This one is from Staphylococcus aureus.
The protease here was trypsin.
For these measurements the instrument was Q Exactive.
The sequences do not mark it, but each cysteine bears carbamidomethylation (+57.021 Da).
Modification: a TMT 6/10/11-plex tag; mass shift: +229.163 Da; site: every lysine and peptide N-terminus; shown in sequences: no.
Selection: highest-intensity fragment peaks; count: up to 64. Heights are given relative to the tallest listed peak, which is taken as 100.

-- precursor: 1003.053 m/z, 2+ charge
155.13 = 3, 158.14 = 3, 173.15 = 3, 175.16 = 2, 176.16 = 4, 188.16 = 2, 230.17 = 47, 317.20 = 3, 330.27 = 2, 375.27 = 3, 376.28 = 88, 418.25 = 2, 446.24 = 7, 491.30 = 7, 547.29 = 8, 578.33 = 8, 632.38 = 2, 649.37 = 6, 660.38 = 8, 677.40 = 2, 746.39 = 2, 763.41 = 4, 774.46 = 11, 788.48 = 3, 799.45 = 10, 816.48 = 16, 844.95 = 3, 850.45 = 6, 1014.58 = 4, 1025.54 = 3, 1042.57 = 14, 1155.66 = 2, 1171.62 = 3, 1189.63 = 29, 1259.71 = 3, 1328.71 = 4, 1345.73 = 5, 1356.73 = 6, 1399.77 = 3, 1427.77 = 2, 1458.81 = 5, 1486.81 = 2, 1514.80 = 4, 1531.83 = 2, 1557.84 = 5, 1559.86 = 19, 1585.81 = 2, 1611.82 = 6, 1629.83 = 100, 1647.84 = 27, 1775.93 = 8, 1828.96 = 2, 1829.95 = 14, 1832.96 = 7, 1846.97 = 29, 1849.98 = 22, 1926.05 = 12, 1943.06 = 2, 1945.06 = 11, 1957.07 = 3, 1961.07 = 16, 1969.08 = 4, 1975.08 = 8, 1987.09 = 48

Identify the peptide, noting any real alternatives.
1. SETIRPELSNASDK [99%]

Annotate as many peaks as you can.
ion	m/z
b13	1629.83
y1	376.28
whole tag	230.17
y9	1189.63
y12	1559.86
b5	816.48
b7	1042.57
b5-NH3	799.45
y3	578.33
b3	547.29
b4	660.38
y2	491.30
b2	446.24
y4	649.37
y6	850.45
b10	1356.73
b13-H2O	1611.82
y11	1458.81
y10	1345.73
b12	1514.80
y5	763.41
a7	1014.58
b1	317.20
a11	1399.77
y9-H2O	1171.62
y13^2	844.95
a5	788.48
b7-NH3	1025.54
b11	1427.77
a12	1486.81
a4	632.38
y5-NH3	746.39
b8	1155.66
a2	418.25

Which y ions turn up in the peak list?
y1, y2, y3, y4, y5, y6, y9, y10, y11, y12 and y13.

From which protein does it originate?
HTH-type transcriptional regulator MgrA (mgrA, P0C1S0), residues 102 to 115.